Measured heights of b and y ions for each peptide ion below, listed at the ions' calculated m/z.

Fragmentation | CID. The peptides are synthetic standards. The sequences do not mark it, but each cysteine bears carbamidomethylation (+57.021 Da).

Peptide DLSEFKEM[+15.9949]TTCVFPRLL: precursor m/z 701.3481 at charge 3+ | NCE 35
201.147,5 y3^2
229.118,7 b2
245.186,5 y2
249.674,3 y4^2
316.150,4 b3
323.208,4 y5^2
372.742,3 y6^2
401.287,7 y3
425.203,3 b7^2
445.193,7 b4
452.757,14 y7^2
498.340,76 y4
503.281,11 y8^2
549.245,5 b9^2
553.805,9 y9^2
592.261,14 b5
599.768,18 b10^2
627.323,32 y10^2
645.408,95 y5
679.784,39 b11^2
720.356,30 b6
729.318,36 b12^2
744.477,45 y6
755.891,11 y12^2
802.852,49 b13^2
829.426,42 y13^2
849.399,8 b7
851.379,9 b14^2
893.947,16 y14^2
904.507,38 y7
929.429,22 b15^2
937.463,100 y15^2
985.971,14 b16^2
994.005,1 y16^2
996.434,7 b8
1005.555,5 y8
1097.482,5 b9
1198.530,5 b10

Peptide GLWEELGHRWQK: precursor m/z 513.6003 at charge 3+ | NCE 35
171.113,4 b2
357.192,2 b3
406.220,4 y6^2
462.762,4 y7^2
486.235,1 b4
527.283,13 y8^2
591.804,25 y9^2
684.844,100 y10^2
696.844,3 b11^2

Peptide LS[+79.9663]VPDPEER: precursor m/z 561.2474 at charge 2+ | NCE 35
175.119,2 y1
281.090,6 b2
304.162,5 y2
371.672,15 y6^2
380.158,8 b3
421.206,5 y7^2
477.211,1 b4
504.705,8 y8^2
530.257,32 y4
592.238,10 b5
645.284,3 y5
742.337,100 y6
841.405,6 y7
1008.403,1 y8

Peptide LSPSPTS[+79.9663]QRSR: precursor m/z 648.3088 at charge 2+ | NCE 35
262.151,2 y2
385.208,1 b4
407.682,5 y6^2
418.252,2 y3
456.208,9 y7^2
499.724,37 y8^2
546.311,5 y4
548.251,100 y9^2
561.253,1 b10^2
583.309,3 b6
591.767,11 y10^2
713.309,2 y5
911.409,6 y7
998.442,2 y8
1034.467,1 b9
1095.494,1 y9
1121.499,1 b10

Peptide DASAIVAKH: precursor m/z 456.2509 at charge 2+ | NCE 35
156.077,59 y1
187.071,22 b2
227.642,2 y4^2
274.103,16 b3
284.172,21 y2
319.703,7 y6^2
345.140,30 b4
355.209,32 y3
363.219,100 y7^2
378.716,1 b8^2
398.737,55 y8^2
458.225,2 b5
557.293,17 b6
567.361,61 y5
628.330,21 b7
638.398,33 y6
725.430,30 y7
756.425,9 b8